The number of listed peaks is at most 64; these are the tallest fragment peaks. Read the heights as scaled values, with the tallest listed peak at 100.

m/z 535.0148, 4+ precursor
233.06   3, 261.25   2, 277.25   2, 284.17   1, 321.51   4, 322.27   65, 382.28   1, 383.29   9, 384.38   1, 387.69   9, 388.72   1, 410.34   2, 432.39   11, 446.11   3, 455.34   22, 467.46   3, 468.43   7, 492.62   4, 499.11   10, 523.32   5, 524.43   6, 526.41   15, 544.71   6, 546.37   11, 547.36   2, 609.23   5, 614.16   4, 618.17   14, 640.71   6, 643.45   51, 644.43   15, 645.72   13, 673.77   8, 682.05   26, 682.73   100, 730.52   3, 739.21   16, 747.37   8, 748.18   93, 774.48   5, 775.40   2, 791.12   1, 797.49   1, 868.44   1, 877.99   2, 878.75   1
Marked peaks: y3 +VVR[Label:13C(6)15N(4)] 383.29, y4 +Y 546.37, y5 +P 643.45, y5++ 322.27, y6 +M 774.48, y6++ 387.69, b10++ 618.17, b11++ +E 682.73, b11+++ 455.34, b12++ +M 748.18, b12+++ 499.11, y3 iso1 384.38, y5 iso1 644.43, y6 iso1 775.40
Proposed peptide: EK[Label:13C(6)15N(2)]DR[Label:13C(6)15N(4)]DPEAQFEMPYVVR[Label:13C(6)15N(4)] [99%]
PTMs: a heavy SILAC label on K2, a heavy SILAC label on R4 and a heavy SILAC label on R17 | Chemical formula: C74[13C]18H141N15[15N]10O30S | Intensity explained: 70% | Bond coverage: 5 of 16 | Source protein: Protein arginine N-methyltransferase 5 (PRMT5, O14744)

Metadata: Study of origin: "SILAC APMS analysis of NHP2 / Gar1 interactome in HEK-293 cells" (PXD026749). Derived from Homo sapiens. The sample: strain: HEK293 Flp-In T-REx; material: GFP-Trap immunoprecipitate from whole-cell extract; treatment: doxycycline induction of GFP-tagged bait; time: 3 h induction; extract: SDS-PAGE gel slices, in-gel trypsin digest; mixed silac conditions: parental control cells (light), GFP-NHP2 (medium), GFP-GAR1 (heavy). The sample was digested using trypsin. Instrument of acquisition: LTQ Orbitrap Elite. Fragment m/z values are accurate only to about 0.5.